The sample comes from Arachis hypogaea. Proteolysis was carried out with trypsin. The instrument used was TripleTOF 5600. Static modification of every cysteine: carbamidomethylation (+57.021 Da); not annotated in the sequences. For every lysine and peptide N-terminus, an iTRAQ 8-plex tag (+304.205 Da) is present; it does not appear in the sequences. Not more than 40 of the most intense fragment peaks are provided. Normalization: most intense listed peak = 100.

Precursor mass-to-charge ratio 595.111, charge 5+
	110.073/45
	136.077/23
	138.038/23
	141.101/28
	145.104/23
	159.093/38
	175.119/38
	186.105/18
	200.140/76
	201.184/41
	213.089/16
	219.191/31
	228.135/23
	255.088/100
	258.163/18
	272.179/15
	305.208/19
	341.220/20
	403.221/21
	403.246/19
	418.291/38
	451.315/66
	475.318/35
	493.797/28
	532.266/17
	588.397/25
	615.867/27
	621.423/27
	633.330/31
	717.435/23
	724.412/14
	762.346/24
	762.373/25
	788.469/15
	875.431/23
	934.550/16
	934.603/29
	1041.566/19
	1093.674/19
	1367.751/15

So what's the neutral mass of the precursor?
Subtract 1.00728 from the m/z and multiply the result by 5: 2970.519 Da.

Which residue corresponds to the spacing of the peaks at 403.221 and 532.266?
Gap: 129.045 | Match: glutamate (E) | Residue mass: 129.043

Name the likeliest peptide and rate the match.
1. KENLHHIWDDSIIETEVER	almost certain, 99%

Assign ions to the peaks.
110.073 -> immonium H | 159.093 -> immonium W | 175.119 -> y1 | 305.208 -> cleaved tag | 403.221 -> y3 | 532.266 -> y4 | 615.867 -> b5^2 | 633.330 -> y5 | 762.373 -> y6 | 875.431 -> y7 | 1093.674 -> b4 | 1367.751 -> b6